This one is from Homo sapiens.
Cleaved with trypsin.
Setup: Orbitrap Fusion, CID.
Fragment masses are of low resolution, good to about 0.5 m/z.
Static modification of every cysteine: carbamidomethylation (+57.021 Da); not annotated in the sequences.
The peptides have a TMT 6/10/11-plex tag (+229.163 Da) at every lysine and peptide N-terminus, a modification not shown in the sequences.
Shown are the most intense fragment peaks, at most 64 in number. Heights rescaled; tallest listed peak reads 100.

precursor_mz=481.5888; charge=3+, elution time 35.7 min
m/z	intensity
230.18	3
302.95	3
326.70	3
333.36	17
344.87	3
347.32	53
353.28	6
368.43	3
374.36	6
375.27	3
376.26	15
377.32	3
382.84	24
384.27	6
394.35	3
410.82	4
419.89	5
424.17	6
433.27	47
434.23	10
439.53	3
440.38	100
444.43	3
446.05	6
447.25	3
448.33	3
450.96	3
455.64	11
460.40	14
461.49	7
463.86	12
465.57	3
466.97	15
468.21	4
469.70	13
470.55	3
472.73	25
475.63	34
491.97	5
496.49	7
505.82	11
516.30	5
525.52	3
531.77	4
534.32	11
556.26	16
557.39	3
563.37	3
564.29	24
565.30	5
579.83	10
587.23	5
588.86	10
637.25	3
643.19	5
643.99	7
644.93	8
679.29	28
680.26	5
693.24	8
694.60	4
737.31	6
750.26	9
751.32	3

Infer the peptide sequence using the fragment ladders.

The uncharged mass of the precursor at m/z 481.5888 (3+) is 1441.745 Da.

y series read C-terminus first; origin at water plus a proton (19.018):
y1 376.26: +357.24 = K(+229.16)
y2 433.27: +57.01 = G
y3 564.29: +131.02 = M
y4 679.29: +115.00 = D
y5 750.26: +70.97 = A
What is left from the last y ion to MH+: 692.49 = unidentified residues

b-ion series, N-terminus onward, starting at 1.007 (a proton):
b2 556.26: +555.25 = a mass that would fit Y + Y, after taking off the terminal +229.16
b3 693.24: +136.98 = H

So far the sequence reads <gap 555.25>HADMGK, with masses in place of the unread parts.

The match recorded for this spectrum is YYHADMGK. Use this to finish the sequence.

555.25 Da is [TMT6plex]-YY, whose residues add up to 555.290.
Peptide mass: 1441.743 Da (calculated).

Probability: 99%
Fragment ions:
- 376.26: y1
- 433.27: y2
- 564.29: y3
- 679.29: y4
- 750.26: y5
- 556.26: b2
- 693.24: b3
- 347.32: b3(2+)
- 382.84: b4(2+)
- 440.38: b5(2+)
- 505.82: b6(2+)
- 534.32: b7(2+)
- 475.63: prec-H2O(3+)
- 377.32: y1 13C
- 434.23: y2 13C
- 557.39: b2 13C
- 565.30: y3 13C
- 680.26: y4 13C
- 751.32: y5 13C